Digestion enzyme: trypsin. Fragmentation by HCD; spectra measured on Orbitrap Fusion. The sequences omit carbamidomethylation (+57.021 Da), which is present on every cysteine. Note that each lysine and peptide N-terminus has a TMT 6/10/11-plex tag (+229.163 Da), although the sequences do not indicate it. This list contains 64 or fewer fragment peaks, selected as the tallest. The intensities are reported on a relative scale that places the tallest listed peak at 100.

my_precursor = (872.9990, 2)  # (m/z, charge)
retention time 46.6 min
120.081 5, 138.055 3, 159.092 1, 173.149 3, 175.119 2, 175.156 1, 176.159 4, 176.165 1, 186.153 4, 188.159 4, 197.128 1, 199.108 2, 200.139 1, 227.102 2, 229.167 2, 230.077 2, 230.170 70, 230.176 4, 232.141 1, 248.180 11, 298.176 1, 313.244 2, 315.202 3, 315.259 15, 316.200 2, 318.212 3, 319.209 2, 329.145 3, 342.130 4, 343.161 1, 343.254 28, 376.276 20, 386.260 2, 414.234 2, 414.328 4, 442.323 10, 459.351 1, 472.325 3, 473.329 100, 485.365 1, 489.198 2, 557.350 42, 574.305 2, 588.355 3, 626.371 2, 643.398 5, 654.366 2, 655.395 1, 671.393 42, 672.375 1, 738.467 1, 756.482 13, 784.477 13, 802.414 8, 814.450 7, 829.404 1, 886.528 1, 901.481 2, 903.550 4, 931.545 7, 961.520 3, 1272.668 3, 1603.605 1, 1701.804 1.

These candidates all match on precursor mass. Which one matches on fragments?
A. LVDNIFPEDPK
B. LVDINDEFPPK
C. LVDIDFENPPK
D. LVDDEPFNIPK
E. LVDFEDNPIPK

Option: A; peptide: LVDNIFPEDPK. Matched b and y ions: 12 for A, 8 for B, 6 for C, 7 for D and 6 for E.

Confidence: 99%
Identified fragments: 120.08 imm(F), 199.11 PE-28 internal, 227.10 PE internal, 230.08 DN internal, 230.17 intact tag, 315.26 a_1, 329.15 VDN internal, 342.13 PED internal, 343.16 DNI internal, 343.25 b_1, 376.28 y_1, 414.33 a_2, 442.32 b_2, 473.33 y_2, 489.20 FPED internal, 557.35 b_3, 588.36 y_3, 643.40 a_4, 654.37 b_4-17, 671.39 b_4, 756.48 a_5, 784.48 b_5, 814.45 y_5, 903.55 a_6, 931.55 b_6, 961.52 y_6, 1272.67 b_9